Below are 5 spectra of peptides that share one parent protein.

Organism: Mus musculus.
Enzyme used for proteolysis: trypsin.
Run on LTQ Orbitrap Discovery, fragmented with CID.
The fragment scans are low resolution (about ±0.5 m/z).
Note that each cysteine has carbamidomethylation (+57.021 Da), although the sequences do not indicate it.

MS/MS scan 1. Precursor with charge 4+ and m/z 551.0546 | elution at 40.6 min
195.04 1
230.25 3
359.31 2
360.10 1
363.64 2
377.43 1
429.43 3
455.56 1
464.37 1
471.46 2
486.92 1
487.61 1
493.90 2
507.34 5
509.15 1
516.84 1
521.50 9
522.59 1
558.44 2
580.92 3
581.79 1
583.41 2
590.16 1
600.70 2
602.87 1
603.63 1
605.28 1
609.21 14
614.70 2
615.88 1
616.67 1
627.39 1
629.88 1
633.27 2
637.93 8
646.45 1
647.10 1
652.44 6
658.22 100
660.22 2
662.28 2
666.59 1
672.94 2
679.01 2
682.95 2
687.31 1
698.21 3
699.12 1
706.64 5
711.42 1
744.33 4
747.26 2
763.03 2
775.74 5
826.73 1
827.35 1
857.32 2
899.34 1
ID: TQFGDKIHNFGVIQEKLAR (prob. 99%)
Marked peaks: y3 at 359.31 | y6 at 744.33 | y7²⁺ at 429.43 | y9²⁺ at 507.34 | y10²⁺ at 580.92 | y11²⁺ at 637.93 | y12²⁺ at 706.64 | y12³⁺ at 471.46 | y17³⁺ at 658.22 | b2 at 230.25 | b9²⁺ at 521.50 | y16³⁺ or b16-H2O³⁺ at 609.21

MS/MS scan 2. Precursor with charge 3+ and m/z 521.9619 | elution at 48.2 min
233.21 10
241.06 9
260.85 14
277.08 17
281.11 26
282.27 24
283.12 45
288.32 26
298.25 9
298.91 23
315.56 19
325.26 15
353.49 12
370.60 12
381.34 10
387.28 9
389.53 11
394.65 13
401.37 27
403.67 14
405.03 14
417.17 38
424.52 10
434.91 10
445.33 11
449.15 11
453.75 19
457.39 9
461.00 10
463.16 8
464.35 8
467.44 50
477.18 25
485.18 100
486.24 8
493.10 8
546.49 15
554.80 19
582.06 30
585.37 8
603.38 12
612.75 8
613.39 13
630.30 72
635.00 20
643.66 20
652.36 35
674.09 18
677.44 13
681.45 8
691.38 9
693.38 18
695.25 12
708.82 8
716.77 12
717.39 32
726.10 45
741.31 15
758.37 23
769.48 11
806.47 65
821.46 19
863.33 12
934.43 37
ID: IFRIFEGANDILR (prob. 99%)
Marked peaks: y2 at 288.32 | y3 at 401.37 | y5 at 630.30 | y7 at 758.37 | y11²⁺ at 652.36 | y12²⁺ at 726.10 | b3 at 417.17 | b5 at 677.44 | b6 at 806.47 | b6²⁺ at 403.67 | b7 at 863.33 | b8 at 934.43 | b8²⁺ at 467.44 | b10²⁺ at 582.06 | b12²⁺ at 695.25 | a2 at 233.21

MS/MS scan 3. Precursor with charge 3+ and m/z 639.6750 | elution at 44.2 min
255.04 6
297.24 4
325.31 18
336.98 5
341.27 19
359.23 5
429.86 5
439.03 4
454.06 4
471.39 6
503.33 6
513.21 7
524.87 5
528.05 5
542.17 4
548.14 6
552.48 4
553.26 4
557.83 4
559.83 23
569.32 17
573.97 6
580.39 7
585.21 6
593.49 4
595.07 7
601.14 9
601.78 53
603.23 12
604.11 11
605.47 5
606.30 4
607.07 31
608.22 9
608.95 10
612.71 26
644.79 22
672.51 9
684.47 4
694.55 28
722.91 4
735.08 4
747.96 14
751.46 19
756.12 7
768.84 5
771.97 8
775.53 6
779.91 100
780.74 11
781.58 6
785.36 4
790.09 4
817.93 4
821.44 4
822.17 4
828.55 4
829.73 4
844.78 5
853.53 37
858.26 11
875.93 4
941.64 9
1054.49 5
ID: NPFGNVGLLM[+15.9949]GEAGKQLR (prob. 99%)
Marked peaks: y5 at 601.14 | y6 at 672.51 | y8 at 858.26 | y9²⁺ at 503.33 | y10²⁺ at 559.83 | y12²⁺ at 644.79 | y13²⁺ at 694.55 | y15²⁺ at 779.91 | y16²⁺ at 853.53 | y16³⁺ at 569.32 | y17³⁺ at 601.78 | b3 at 359.23 | b15²⁺ or y14²⁺ at 751.46

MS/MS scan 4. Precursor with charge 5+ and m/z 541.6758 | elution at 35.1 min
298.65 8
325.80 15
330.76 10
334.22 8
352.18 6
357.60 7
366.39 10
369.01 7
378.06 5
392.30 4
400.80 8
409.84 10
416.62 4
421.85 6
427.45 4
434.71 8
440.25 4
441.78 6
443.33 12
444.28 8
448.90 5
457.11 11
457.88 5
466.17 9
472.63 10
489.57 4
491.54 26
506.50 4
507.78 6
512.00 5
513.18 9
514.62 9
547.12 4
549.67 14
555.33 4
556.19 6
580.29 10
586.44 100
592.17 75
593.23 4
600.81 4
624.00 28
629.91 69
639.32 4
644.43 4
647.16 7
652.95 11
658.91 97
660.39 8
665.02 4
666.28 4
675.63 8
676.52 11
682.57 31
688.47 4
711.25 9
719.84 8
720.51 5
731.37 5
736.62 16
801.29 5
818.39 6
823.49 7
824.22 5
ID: IRENM[+15.9949]ASLQSSPQHQELFRNFR (prob. 99%)
Marked peaks: y4 at 592.17 | y11²⁺ at 736.62 | y13²⁺ at 823.49 | y15³⁺ at 629.91 | y16³⁺ at 658.91 | y17³⁺ at 682.57 | b4 at 513.18 | b5 at 660.39 | b5²⁺ at 330.76 | b6 at 731.37 | b6²⁺ at 366.39 | b7 at 818.39 | b7²⁺ at 409.84 | b8²⁺ at 466.17 | y11³⁺ or y7²⁺ at 491.54 | y4 M+1 at 593.23

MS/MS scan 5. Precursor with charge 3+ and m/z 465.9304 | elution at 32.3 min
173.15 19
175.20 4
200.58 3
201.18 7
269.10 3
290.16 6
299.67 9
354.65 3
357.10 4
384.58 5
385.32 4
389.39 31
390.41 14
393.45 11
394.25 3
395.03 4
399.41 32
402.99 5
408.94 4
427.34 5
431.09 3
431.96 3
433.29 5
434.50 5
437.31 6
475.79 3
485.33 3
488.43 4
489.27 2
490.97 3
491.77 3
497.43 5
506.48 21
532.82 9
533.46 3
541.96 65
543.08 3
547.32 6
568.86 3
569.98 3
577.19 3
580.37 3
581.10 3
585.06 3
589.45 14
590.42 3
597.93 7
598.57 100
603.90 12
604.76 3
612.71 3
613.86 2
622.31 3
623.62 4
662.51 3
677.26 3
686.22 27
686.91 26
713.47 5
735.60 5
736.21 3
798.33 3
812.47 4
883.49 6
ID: SLIAKAVDHATNR (prob. 99%)
Marked peaks: y1 at 175.20 | y5²⁺ at 299.67 | y6 at 713.47 | y7 at 812.47 | y8 at 883.49 | y9²⁺ at 506.48 | y10²⁺ at 541.96 | y11³⁺ at 399.41 | b2 at 201.18 | b4 at 385.32 | y10-H2O²⁺ at 532.82 | y11-H2O²⁺ at 589.45 | y11-H2O³⁺ at 393.45 | a2 at 173.15 | y11²⁺ or y5 at 598.57

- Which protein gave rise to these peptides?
  Very long-chain specific acyl-CoA dehydrogenase, mitochondrial (Acadvl, P50544).

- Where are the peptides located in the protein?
  SLIAKAVDHATNR (355-367), TQFGDKIHNFGVIQEKLAR (368-386), IFRIFEGANDILR (458-470), NPFGNVGLLMGEAGKQLR (494-511), IRENMASLQSSPQHQELFRNFR (615-636).

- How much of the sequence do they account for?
  13%, that is 85 of 656 residues.